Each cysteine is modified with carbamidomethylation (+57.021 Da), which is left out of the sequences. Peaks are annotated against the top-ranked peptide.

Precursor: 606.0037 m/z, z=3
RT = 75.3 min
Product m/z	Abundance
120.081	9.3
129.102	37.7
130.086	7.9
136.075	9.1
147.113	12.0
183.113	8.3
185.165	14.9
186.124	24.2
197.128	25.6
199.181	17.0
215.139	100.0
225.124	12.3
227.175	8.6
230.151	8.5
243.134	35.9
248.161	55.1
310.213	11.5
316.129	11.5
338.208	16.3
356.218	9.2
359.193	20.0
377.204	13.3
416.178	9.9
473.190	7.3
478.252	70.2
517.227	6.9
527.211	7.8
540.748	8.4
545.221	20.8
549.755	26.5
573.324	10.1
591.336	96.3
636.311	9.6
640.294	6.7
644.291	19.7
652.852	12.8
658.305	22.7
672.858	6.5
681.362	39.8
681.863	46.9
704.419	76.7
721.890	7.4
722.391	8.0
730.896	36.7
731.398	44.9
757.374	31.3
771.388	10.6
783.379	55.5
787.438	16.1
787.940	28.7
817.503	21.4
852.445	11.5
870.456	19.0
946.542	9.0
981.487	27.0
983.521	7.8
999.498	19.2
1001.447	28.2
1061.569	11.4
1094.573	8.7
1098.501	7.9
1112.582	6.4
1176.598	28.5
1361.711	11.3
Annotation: 147.113 [y_1] | 248.161 [y_2] | 377.204 [y_3] | 478.252 [y_4] | 591.336 [y_5] | 704.419 [y_6] | 817.503 [y_7] | 946.542 [y_8] | 1061.569 [y_9] | 1176.598 [y_10] | 652.852 [y_11^2] | 1361.711 [y_12] | 681.362 [y_12^2] | 730.896 [y_13^2] | 787.438 [y_14^2] | 243.134 [b_2] | 356.218 [b_3] | 870.456 [b_8] | 999.498 [b_9] | 1112.582 [b_10] | 129.102 [y_1-18] | 130.086 [y_1-17] | 230.151 [y_2-18] | 359.193 [y_3-18] | 573.324 [y_5-18] | 721.890 [y_13-18^2] | 225.124 [b_2-18] | 338.208 [b_3-18] | 852.445 [b_8-18] | 981.487 [b_9-18] | 1094.573 [b_10-18] | 215.139 [a_2] | 186.124 [int GK] | 199.181 [int LI-28] | 227.175 [int LI] | 416.178 [int GKDD] | 473.190 [int DDEL] | 681.863 [y_12^2 iso1] | 722.391 [y_13-18^2 iso1] | 731.398 [y_13^2 iso1] | 787.940 [y_14^2 iso1]
Potential peptides:
#1 ELIVGKDDELLLTETK (near certain)
PTMs: none
Elemental formula: C80H138N18O29
Share of listed intensity explained: 74%
Cleavages seen: 14 of 15
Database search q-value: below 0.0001
Protein's organism: Pisum sativum
Neutral mass: 1814.989 Da
Order taken from the database: E1-L2

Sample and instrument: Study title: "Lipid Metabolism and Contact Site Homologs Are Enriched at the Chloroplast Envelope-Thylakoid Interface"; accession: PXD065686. The biological source of the sample is Lathyrus oleraceus. Sample details: material: chloroplast membrane fraction; extract: sucrose gradient membrane fraction, in-gel tryptic digest. Proteins were cut into peptides with trypsin. Acquisition instrument: Orbitrap Eclipse.